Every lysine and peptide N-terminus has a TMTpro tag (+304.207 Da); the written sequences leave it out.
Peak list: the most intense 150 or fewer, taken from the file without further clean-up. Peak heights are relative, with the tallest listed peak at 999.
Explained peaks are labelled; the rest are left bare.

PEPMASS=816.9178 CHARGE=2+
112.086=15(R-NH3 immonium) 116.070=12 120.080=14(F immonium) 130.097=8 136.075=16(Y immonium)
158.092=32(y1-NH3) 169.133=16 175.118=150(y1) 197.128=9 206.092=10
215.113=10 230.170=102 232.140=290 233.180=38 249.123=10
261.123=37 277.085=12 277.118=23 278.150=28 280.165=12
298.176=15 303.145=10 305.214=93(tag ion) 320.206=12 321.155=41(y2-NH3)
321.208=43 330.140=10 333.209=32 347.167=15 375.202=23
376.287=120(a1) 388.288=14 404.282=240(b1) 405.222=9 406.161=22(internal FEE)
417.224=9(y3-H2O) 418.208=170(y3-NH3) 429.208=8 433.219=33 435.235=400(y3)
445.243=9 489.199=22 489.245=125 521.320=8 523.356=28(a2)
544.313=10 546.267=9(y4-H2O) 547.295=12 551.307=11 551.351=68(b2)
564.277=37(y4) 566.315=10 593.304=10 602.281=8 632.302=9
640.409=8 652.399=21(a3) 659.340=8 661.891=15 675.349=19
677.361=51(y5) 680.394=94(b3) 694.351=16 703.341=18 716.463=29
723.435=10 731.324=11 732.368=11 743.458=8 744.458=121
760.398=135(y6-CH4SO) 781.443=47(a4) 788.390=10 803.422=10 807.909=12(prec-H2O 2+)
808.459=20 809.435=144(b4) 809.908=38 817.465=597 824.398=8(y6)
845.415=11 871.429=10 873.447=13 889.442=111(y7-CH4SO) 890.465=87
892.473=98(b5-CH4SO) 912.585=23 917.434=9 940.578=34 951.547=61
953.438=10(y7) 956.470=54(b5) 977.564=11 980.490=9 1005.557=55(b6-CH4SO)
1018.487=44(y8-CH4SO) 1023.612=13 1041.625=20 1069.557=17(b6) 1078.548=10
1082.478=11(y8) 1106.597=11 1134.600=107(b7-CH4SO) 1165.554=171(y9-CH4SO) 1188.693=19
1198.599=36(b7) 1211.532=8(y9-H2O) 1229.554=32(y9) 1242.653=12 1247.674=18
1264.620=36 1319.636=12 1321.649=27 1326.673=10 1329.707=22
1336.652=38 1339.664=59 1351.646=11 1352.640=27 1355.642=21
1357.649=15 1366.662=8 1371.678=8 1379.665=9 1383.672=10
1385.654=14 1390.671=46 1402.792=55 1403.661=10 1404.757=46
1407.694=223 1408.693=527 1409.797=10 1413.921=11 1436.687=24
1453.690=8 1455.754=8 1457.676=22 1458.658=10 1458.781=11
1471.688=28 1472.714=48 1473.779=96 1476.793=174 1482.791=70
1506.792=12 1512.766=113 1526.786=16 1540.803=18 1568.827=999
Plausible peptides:
1. VFEEM(ox)IEPYR: near certain
Modifications: oxidation on M5
Formula: C68[13C]7H114N14[15N]2O22S
Precursor mass error: +1.3 ppm
Bonds covered: 8 of 9
From protein: Solute carrier family 12 member 1 (Slc12a1, P55014)
Organism: Mus musculus
Observed mass: 1631.821 Da
Order not shown by the fragments: P8-Y9

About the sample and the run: Organism: Mus musculus. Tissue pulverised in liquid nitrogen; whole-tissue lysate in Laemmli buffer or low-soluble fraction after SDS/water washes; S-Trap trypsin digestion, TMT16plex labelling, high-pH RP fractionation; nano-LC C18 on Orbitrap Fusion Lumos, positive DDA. Experimental condition: strain: C57BL/6J; genotype: wild type; mixed in run: ages 6, 15, 24 and 30 months. The protein sample was treated with trypsin for digestion. Spectrometer: Orbitrap Fusion Lumos.